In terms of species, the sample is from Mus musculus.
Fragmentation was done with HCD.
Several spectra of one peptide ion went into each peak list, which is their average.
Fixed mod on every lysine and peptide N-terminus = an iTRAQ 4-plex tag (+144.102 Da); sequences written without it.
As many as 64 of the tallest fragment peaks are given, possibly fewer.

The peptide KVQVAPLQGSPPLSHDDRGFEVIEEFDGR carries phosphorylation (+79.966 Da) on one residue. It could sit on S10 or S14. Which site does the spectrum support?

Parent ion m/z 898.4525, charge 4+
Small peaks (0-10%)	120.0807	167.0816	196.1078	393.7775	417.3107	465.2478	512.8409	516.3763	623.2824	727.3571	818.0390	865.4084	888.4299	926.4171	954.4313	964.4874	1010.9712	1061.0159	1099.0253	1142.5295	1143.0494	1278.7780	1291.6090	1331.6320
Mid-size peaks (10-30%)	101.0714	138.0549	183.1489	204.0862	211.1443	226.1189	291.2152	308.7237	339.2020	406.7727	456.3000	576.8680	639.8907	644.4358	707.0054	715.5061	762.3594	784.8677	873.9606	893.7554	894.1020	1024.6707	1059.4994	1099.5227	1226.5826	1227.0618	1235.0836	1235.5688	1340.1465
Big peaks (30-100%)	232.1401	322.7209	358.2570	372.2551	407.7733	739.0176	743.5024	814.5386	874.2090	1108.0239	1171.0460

Agreement with y19 3+ at 739.0176, y18 2+ at 1059.4994 and y19 2+ at 1108.0239 is found for S10 but not for S14. Position of the modification: S10. Written out: KVQVAPLQGS(+79.97)PPLSHDDRGFEVIEEFDGR.

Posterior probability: 0.99
Peak annotations:
232.14	y2
623.28	y5
865.41	y7
964.49	y8
727.36	y12 2+
784.87	y13 2+
954.43	y16 2+
1010.97	y17 2+
1059.50	y18 2+
1108.02	y19 2+
739.02	y19 3+
926.42	y24 3+
417.31	b1
516.38	b2
644.44	b3
322.72	b3 2+
743.50	b4
372.26	b4 2+
814.54	b5
407.77	b5 2+
456.30	b6 2+
1024.67	b7
512.84	b7 2+
576.87	b8 2+
1099.03	y19-H2O 2+
1099.52	y19-NH3 2+
1142.53	y20-H3PO4 2+
1171.05	y21-H3PO4 2+
1235.08	y22-H3PO4 2+
1291.61	y23-H3PO4 2+
1340.15	y24-H3PO4 2+
1278.78	b10-H3PO4
639.89	b10-H3PO4 2+
715.51	a4
873.96	precursor-H3PO4 4+
183.15	internal PL-CO
211.14	internal PL
339.20	internal PLQ
101.07	Q immonium
120.08	F immonium
874.21	precursor-H3PO4 4+ isotope
1143.05	y20-H3PO4 2+ isotope
1235.57	y22-H3PO4 2+ isotope